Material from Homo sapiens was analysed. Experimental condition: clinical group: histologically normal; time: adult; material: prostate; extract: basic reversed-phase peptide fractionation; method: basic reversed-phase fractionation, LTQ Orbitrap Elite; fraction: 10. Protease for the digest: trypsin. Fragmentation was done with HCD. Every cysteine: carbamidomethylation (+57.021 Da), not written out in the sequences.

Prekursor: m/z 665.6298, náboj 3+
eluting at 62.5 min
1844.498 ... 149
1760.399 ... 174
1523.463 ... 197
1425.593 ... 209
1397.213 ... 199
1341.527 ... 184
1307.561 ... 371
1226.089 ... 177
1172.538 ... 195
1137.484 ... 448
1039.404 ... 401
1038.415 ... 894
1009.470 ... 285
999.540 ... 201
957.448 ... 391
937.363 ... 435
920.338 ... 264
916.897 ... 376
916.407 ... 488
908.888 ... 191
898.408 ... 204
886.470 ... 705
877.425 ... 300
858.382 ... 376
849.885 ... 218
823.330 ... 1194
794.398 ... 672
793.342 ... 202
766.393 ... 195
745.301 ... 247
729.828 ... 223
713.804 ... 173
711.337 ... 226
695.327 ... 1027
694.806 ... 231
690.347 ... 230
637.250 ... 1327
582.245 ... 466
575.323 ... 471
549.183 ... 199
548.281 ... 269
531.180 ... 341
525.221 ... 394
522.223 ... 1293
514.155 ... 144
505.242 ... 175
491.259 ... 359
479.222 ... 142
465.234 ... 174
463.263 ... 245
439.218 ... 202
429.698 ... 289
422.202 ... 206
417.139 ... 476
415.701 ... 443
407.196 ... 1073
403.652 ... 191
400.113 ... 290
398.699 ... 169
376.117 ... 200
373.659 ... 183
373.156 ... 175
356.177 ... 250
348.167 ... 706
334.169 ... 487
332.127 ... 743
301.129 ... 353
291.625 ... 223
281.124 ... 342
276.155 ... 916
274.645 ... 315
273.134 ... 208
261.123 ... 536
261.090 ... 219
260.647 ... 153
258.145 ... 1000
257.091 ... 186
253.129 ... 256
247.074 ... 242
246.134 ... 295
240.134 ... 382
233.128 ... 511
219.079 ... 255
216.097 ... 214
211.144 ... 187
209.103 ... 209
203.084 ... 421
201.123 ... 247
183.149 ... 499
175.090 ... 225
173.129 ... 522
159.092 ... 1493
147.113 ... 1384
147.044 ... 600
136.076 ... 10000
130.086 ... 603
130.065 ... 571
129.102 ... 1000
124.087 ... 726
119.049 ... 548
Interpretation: YPM(ox)EHGIITNWDDMEK [0.90]
Mods: oxidation on M3; Formula: C87H127N21O29S2; Theoretical neutral mass: 1993.8550 Da; Mass error: +6.3 ppm
Fragment matches: y1-H2O 129.10, y1-NH3 130.09, imm Y 136.08, y1 147.11, imm W 159.09, int. TN 216.10, int. DM-CO 219.08, a2 233.13, int. DM 247.07, y2-H2O 258.15, int. ME 261.09, b2 261.12, int. NW-CO 273.13, y2 276.16, int. NW 301.13, int. DME 376.12, y6-NH3++ 403.65, y3 407.20, int. WDD 417.14, b8++ 479.22, y4 522.22, int. NWDD 531.18, y5 637.25, y12++ 729.83, y6 823.33, y15++ 916.41, y7-NH3 920.34, y7 937.36, b8 957.45, y8 1038.42, b10 1172.54